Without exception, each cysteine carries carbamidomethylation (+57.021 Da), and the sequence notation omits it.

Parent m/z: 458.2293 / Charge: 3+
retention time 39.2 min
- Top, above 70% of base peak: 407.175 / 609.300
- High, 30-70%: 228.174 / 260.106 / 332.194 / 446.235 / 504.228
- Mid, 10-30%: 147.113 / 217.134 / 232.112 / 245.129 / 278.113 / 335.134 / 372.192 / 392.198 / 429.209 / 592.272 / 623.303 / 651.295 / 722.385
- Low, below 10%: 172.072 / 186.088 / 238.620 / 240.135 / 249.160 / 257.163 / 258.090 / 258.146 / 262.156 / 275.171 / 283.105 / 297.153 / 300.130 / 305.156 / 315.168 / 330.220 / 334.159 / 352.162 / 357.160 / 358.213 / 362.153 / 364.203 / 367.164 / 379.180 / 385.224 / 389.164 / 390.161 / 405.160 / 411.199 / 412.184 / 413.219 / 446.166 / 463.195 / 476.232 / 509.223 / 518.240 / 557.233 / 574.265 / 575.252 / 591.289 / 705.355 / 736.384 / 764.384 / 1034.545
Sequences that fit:
- CVFPFIYNGQK [99%]
Modifications: only the fixed ones
Calculated monoisotopic mass: 1371.6645 Da
Cleavages seen: 9 of 10
Residues the ladder does not order: C1-V2
Fragment ions: y1 (147.113); y2 (275.171); y3 (332.194); y4 (446.235); y5 (609.300); y5²⁺ (305.156); y6 (722.385); b2 (260.106); b3 (407.175); b4 (504.228); b5 (651.295); b6 (764.384); y2-H2O (257.163); y2-NH3 (258.146); y3-NH3 (315.168); y4-NH3 (429.209); y5-NH3 (592.272); y6-NH3 (705.355); b3-H2O (389.164); a2 (232.112); a3 (379.180); a4 (476.232); a5 (623.303); a6 (736.384); int. NG (172.072); int. GQ (186.088); int. FP-CO (217.134); int. FP (245.129); int. YN (278.113); int. NGQ (300.130); int. YNG (335.134); int. PFI (358.213); int. FPF (392.198); int. YNGQ (463.195)

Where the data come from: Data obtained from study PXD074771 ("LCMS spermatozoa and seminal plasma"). Source species: Equus caballus. Conditions of this sample: material: seminal plasma. The digest was prepared with trypsin. Measured on Q Exactive HF (HCD).